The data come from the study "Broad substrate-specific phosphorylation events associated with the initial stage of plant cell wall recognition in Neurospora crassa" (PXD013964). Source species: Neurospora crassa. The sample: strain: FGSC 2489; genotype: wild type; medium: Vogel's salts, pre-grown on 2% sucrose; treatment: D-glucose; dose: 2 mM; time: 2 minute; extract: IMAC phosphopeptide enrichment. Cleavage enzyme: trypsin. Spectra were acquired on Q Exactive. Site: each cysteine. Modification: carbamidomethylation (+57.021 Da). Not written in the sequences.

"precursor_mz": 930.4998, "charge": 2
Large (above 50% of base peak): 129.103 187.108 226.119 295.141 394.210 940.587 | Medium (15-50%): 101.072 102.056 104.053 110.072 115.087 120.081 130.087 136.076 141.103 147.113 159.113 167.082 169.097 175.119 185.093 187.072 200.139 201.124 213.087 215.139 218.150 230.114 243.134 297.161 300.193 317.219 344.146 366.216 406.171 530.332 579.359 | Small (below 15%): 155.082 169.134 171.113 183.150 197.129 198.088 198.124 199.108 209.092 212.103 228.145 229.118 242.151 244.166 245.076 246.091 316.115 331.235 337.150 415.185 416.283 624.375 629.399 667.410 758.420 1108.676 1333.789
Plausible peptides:
* SVLEPQS(ph)VPTLVNVGLK (almost certain)
PTMs: phosphorylation on S7; Chemical formula: C80H139N20O28P; Error: +2.4 ppm; Matched intensity: 35%; Source protein: Thiamine thiazole synthase (NCU06110, Q1K6I4); Location: 4-20; Organism: Neurospora crassa; Termini: one end was not made by the enzyme; Order taken from the database: S1-V2, E4-V8, P9-L11, G15-L16
Peak annotations:
101.072 Imm-Q
102.056 Imm-E
129.103 y(1)-H2O
130.087 y(1)-NH3
147.113 y(1)
159.113 a(2)
169.097 b(2)-H2O
187.108 b(2)
300.193 b(3)
317.219 y(3)
416.283 y(4)
530.332 y(5)
624.375 int(PTLVNV)
629.399 y(6)
940.587 y(9)
1108.676 y(11)-H3PO4
1333.789 y(13)-H3PO4